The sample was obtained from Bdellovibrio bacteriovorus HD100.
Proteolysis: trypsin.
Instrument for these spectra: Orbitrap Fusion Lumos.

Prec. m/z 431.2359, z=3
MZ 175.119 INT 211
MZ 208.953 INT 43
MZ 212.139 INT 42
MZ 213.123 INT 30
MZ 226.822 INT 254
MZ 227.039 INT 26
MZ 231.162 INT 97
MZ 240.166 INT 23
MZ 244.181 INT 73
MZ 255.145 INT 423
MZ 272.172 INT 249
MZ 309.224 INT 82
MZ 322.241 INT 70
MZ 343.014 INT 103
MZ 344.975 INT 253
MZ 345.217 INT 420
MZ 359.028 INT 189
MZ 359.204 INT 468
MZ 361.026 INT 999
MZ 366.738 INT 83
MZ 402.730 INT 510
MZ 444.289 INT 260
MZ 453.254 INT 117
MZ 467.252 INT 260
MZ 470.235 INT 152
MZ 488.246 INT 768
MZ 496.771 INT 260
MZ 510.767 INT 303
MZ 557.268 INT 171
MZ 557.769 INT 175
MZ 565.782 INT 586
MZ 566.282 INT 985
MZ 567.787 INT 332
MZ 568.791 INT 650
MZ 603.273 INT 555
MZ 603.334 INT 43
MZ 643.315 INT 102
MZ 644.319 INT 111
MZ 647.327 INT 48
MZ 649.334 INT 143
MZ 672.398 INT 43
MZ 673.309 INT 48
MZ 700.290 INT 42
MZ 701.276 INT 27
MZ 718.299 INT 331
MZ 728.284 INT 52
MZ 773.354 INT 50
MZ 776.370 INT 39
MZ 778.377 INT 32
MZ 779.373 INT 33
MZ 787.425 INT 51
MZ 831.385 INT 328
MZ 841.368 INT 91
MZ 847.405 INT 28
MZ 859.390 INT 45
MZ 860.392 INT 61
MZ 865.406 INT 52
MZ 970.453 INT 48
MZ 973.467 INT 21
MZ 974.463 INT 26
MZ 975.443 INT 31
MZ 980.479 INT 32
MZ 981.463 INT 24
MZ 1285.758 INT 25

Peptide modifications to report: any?
Yes, modified as follows: a TMTpro tag on the N-terminus.

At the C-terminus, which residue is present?
R (arginine).

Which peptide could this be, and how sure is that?
(tmtpro)-RIDDESPR
Match confidence: 0.99
Alternatives: none

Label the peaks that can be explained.
488.246 = y4, 603.273 = y5, 402.730 = b4^2, 359.204 = y3, 255.145 = y2-17, 345.217 = b3^2, 718.299 = y6, 831.385 = y7, 510.767 = b6^2, 467.252 = b5^2, 272.172 = y2, 175.119 = y1, 470.235 = y4-18, 231.162 = b1^2, 787.425 = b4-17, 672.398 = b3-17, 700.290 = y6-18, 701.276 = y6-17

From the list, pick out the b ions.
b1, b3, b4, b5 and b6.